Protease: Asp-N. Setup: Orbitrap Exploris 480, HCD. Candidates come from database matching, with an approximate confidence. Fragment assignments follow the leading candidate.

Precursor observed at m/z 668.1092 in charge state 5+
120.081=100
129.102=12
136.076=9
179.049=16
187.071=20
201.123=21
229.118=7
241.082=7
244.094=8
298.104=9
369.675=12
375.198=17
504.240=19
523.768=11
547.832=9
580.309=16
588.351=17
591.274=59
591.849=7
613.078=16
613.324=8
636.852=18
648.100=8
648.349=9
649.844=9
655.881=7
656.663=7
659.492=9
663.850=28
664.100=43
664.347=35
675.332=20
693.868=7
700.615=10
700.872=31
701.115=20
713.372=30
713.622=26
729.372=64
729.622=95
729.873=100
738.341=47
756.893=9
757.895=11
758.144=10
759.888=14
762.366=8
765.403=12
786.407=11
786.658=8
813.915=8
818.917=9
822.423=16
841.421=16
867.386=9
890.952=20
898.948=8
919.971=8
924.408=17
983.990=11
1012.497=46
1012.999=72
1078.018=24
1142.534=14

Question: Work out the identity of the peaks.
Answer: 120.081: immonium F, 136.076: immonium Y, 201.123: a2, 229.118: b2, 244.094: internal-GEG, 369.675: y6^2, 375.198: y3, 504.240: y4, 591.274: y5, 675.332: b17^3, 738.341: y6, 759.888: b12^2, 841.421: b13^2, 867.386: y7, 890.952: b14^2, 924.408: y8, 983.990: b16^2, 1012.497: b17^2, 1012.999: b17^2 iso1, 1078.018: b18^2, 1142.534: b19^2

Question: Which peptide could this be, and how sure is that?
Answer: DLMYAKRAFVHWYVGEGMEEGEFSEARE
Certainty: 0.99

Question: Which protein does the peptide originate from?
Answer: Tubulin alpha chain (LOC113497986, A0A2H4WW89), residues 396 to 423; the same sequence is also encoded elsewhere (other genes: 3).

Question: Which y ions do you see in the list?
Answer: y3, y4, y5, y6, y7 and y8.

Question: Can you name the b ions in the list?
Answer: b2, b12, b13, b14, b16, b17, b18 and b19.

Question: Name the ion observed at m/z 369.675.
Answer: Peak m/z 369.675 -> y6^2: the last 6 residues (FSEARE), charge 2+.